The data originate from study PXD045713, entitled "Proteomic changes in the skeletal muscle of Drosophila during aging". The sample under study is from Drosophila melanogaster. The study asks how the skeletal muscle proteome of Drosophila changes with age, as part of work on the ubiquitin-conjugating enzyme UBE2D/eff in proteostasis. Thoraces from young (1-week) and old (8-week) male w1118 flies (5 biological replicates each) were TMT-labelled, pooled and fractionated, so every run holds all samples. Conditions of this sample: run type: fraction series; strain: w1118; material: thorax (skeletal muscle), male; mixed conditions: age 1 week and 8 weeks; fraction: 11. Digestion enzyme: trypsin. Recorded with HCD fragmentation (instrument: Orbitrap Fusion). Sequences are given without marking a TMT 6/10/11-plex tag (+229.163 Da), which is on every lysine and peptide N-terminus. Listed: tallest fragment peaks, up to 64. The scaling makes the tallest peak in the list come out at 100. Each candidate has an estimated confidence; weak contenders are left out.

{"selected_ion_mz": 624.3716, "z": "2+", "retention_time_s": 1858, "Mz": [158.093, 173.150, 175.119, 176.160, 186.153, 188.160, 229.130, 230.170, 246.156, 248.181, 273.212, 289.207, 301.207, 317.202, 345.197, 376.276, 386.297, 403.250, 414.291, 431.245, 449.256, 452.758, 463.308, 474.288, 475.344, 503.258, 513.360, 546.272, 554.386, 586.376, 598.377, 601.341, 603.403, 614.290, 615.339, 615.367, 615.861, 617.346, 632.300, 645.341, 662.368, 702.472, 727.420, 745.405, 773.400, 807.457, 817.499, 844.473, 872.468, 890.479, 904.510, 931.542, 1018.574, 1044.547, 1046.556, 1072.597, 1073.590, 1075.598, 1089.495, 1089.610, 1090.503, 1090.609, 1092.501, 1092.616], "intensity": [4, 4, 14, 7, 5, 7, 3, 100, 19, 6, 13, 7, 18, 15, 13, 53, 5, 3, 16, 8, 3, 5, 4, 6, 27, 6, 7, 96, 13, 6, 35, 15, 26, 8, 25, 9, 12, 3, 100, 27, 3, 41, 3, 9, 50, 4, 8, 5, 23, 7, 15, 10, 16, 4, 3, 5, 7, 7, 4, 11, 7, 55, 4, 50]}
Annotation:
| m/z | ion |
|---|---|
| 376.276 | y1 |
| 475.344 | y2 |
| 603.403 | y3 |
| 702.472 | y4 |
| 817.499 | y5 |
| 931.542 | y6 |
| 317.202 | b1 |
| 431.245 | b2 |
| 546.272 | b3 |
| 645.341 | b4 |
| 773.400 | b5 |
| 872.468 | b6 |
| 586.376 | y3-NH3 |
| 289.207 | a1 |
| 403.250 | a2 |
| 617.346 | a4 |
| 745.405 | a5 |
| 844.473 | a6 |
| 615.367 | precursor-H2O++ |
| 615.861 | precursor-NH3++ |
| 230.170 | cleaved tag |
Putative peptide: SNDVQVK (very strong, 99%)
Mods: only the fixed ones; Elemental formula: C48[13C]8H96N12[15N]2O17; Theoretical neutral mass: 1246.7287 Da; Error: -0.0 ppm; From protein: Aldehyde oxidase 1 (AOX1, Q9VF53); Taxon: Drosophila melanogaster; Stretches of unproven order: none